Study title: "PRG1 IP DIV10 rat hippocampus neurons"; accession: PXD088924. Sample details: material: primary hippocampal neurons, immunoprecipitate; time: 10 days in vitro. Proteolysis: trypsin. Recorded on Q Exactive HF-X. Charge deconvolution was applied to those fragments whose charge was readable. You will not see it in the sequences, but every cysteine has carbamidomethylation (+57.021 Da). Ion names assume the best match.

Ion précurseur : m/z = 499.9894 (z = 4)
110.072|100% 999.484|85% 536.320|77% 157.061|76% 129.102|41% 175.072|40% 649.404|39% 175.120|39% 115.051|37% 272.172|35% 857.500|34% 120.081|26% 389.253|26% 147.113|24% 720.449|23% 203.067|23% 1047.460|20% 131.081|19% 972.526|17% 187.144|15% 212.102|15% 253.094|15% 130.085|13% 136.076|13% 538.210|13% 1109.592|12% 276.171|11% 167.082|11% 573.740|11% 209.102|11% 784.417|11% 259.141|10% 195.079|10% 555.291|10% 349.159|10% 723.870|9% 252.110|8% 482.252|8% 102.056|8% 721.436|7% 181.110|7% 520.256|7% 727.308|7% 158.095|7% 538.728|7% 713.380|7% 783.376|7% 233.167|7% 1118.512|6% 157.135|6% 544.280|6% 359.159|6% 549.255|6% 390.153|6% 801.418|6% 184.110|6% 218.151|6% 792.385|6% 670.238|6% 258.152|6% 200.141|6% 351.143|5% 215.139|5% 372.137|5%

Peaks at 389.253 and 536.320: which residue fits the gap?
Subtraction gives 147.067, which matches the residue mass of phenylalanine (F) (147.068).

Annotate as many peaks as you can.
[(102.056, "E immonium"), (110.072, "H immonium"), (120.081, "F immonium"), (158.095, "y1-NH3"), (175.072, "a2"), (175.120, "y1"), (181.110, "internal-HA-CO"), (184.110, "internal-PN-CO"), (187.144, "internal-LT-CO"), (203.067, "b2"), (209.102, "internal-HA"), (212.102, "internal-PN"), (215.139, "internal-LT"), (252.110, "internal-NH"), (253.094, "internal-HD"), (258.152, "y2-H2O"), (259.141, "y2-NH3"), (276.171, "y2"), (389.253, "y3"), (390.153, "internal-HHD"), (536.320, "y4"), (555.291, "y9^2"), (649.404, "y5"), (720.449, "y6"), (723.870, "y12^2"), (792.385, "y13^2"), (857.500, "y7"), (972.526, "y8"), (1109.592, "y9")]

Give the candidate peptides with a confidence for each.
SDPNHAEHHDHAIFLTR
Estimated confidence: high, 99%
Close rivals: none

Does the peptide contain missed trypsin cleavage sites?
Zero missed sites.

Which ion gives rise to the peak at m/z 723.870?
The identity of the m/z 723.870 peak is y12^2: the last 12 residues (AEHHDHAIFLTR), charge 2+.